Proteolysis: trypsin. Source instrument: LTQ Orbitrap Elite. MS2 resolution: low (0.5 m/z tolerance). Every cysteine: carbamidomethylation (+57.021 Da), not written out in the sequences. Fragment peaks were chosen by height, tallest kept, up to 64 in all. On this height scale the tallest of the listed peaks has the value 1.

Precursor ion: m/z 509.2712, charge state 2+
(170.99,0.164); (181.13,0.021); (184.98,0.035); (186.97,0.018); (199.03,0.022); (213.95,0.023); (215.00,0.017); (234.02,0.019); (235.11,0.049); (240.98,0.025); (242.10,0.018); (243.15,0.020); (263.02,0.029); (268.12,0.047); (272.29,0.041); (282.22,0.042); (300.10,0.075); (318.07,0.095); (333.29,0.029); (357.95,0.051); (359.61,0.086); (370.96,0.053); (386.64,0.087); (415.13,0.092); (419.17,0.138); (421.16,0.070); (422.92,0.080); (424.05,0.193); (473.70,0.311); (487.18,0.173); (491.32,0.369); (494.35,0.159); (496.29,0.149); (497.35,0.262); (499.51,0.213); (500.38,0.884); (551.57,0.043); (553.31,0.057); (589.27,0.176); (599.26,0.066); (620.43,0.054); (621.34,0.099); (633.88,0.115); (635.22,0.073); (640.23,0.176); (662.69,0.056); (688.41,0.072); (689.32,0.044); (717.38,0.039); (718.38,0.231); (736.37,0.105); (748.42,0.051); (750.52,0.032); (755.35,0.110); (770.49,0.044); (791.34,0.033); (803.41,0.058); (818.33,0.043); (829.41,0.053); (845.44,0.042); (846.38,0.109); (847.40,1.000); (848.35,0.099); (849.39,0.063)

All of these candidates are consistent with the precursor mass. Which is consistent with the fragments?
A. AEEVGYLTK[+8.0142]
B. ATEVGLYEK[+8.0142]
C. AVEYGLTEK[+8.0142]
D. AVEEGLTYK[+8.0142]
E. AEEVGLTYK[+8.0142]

D. Matched b and y ions: 3 for A, 3 for B, 7 for C, 11 for D and 6 for E.

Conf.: 99%
Peak assignments:
| m/z | ion |
|---|---|
| 847.40 | y7+ |
| 500.38 | precursor-H2O++ |
| 473.70 | y8++ |
| 718.38 | y6+ |
| 589.27 | y5+ |
| 170.99 | b2+ |
| 419.17 | y3+ |
| 848.35 | y7+ isotope |
| 318.07 | y2+ |
| 415.13 | y7-H2O++ |
| 359.61 | y6++ |
| 599.26 | b6+ |
| 829.41 | y7-H2O+ |
| 845.44 | b8-H2O+ |
| 282.22 | b3-H2O+ |